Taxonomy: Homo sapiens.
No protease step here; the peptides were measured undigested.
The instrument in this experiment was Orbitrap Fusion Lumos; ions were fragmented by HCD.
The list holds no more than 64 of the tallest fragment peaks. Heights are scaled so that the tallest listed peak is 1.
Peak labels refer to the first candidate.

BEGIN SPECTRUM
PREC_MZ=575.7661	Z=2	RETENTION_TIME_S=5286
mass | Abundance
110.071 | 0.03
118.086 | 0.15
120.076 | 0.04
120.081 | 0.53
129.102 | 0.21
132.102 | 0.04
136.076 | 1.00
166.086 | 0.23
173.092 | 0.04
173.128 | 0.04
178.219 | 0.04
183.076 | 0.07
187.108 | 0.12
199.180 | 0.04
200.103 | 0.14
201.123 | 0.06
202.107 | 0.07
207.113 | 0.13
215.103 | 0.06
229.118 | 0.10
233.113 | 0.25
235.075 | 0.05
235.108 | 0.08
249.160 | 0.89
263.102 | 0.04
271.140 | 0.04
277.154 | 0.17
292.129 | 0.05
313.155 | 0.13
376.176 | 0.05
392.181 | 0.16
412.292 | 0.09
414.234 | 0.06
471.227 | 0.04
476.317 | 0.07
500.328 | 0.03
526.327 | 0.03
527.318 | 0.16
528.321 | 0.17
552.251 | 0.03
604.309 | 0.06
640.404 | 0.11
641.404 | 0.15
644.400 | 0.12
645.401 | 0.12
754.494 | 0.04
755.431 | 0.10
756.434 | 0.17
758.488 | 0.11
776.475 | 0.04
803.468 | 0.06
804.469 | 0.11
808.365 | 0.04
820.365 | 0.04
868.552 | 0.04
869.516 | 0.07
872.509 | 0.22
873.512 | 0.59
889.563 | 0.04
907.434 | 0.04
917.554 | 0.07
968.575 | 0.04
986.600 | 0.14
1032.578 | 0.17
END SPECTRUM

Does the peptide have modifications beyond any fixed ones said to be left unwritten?
Yes. Modification entry: oxidation on M7.

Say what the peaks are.
136.076 Imm-Y, 120.081 Imm-F, 166.086 y1, 200.103 b2, 313.155 y2, 183.076 b2-NH3, 604.309 b6, 292.129 internal AGY, 271.140 b3, 820.365 b8-H2O

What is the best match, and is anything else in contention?
AQAGYLM[+15.9949]SFF (99%)
Probable co-eluting peptide: YLDIKGLLDV (2+, m/z 574.83): 118.086 y1, 233.113 y2, 277.154 b2, 392.181 b3, 644.400 y6, 803.468 b7, 872.509 y8